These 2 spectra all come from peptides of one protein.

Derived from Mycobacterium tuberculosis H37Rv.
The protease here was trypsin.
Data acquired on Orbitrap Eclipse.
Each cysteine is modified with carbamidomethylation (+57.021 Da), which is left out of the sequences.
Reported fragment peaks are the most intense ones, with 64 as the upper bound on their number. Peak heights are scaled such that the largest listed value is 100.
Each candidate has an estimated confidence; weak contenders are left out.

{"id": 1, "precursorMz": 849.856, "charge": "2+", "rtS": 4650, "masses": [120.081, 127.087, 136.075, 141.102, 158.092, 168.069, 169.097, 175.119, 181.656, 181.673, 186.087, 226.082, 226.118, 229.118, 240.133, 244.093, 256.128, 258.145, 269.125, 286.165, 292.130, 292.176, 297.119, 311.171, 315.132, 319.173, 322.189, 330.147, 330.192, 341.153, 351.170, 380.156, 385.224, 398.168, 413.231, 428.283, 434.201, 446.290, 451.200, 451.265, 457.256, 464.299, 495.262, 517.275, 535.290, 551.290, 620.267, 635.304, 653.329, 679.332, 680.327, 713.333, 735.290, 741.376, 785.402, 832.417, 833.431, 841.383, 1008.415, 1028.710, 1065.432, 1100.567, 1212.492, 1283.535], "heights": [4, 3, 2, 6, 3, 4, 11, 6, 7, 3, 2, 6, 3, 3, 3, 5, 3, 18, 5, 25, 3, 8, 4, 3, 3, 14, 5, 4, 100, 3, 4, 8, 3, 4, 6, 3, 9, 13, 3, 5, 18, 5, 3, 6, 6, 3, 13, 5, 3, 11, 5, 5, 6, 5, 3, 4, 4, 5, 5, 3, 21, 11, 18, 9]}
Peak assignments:
175.119	y1 +R
319.173	y3 +SG
434.201	y4 +D
620.267	y6 +AD
735.290	y7 +D
1008.415	y9 +CI
1065.432	y10 +G
1212.492	y11 +F
1283.535	y12 +A
244.093	b2 +EN
315.132	b3 +A
158.092	y1-NH3
226.082	b2-H2O
297.119	b3-H2O
398.168	b4-H2O
120.081	F immonium
Suggested sequence: ENATAFGCIDADDSGR
Probability correct: 0.99
Lower-ranked matches: nothing close

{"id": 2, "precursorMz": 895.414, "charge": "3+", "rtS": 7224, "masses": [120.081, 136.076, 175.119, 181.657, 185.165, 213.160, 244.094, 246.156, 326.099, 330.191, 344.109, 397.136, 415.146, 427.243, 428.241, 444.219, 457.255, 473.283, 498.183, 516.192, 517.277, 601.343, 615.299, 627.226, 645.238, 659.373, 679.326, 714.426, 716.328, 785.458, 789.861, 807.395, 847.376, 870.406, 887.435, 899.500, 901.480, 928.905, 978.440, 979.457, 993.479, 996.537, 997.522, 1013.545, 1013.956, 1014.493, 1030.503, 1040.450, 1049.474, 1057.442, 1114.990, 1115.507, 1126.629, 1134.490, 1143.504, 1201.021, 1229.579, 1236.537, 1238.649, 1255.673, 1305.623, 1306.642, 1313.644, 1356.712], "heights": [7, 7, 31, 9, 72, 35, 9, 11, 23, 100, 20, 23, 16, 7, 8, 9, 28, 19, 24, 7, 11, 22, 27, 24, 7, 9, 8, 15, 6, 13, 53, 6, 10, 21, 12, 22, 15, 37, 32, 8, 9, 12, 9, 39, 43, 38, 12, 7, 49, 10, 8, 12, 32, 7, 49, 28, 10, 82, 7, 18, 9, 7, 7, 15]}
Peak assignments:
175.119	y1 +R
887.435	y8
444.219	y8^2
1229.579	y11 +NEV
615.299	y11^2
716.328	y13^2 +SD
789.861	y14^2 +F
847.376	y15^2 +D
928.905	y16^2 +Y
978.440	y17^2 +V
1013.956	y18^2 +A
1049.474	y19^2 +A
1114.990	y20^2 +M
1143.504	y21^2 +G
1201.021	y22^2 +D
1236.537	y23^2 +A
213.160	b2 +LV
428.241	y3-H2O
870.406	y8-NH3
1134.490	y21-H2O^2
185.165	a2
244.094	int. NE
120.081	F immonium
136.076	Y immonium
Suggested sequence: LVADGMAAVYDFSDNEVPGATDRDR
Probability correct: 0.99
Lower-ranked matches: nothing close

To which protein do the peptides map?
Glucose-1-phosphate adenylyltransferase (glgC, P9WN43).

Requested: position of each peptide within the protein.
ENATAFGCIDADDSGR (158-173), LVADGMAAVYDFSDNEVPGATDRDR (233-257).

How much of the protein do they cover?
41 of its 404 residues (10%).